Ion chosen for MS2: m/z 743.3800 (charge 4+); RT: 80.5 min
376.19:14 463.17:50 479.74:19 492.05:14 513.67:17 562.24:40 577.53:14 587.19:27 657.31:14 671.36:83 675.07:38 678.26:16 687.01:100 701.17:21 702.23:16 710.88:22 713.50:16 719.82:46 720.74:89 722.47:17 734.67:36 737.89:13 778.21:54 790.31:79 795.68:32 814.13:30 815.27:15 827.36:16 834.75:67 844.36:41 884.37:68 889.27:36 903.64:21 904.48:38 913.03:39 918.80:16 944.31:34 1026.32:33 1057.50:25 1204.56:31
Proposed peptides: {"(+229.16)-FDPASSSYSLAMHSLPHVINPVESR": 0.90}
Mods: a TMT 6/10/11-plex tag on the N-terminus | Theoretical neutral mass: 2969.4908 Da | Explained intensity: 19% | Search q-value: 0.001 | Protein: GPI-anchor transamidase component PIGS (Pigs, Q6PD26) | Protein's organism: Mus musculus
Labelled peaks:
m/z 492.05: b2
m/z 587.19: y5
m/z 701.17: y6
m/z 719.82: b18^3+
m/z 734.67: b12-18^2+
m/z 814.13: y7
m/z 815.27: y7 13C
m/z 844.36: y15^2+
m/z 944.31: y17^2+

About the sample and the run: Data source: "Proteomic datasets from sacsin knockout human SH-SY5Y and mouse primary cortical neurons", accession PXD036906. Species: Mus musculus. Proteolysis was carried out with trypsin. For these spectra the fragmentation method was CID. Fragment m/z values are accurate only to about 0.5.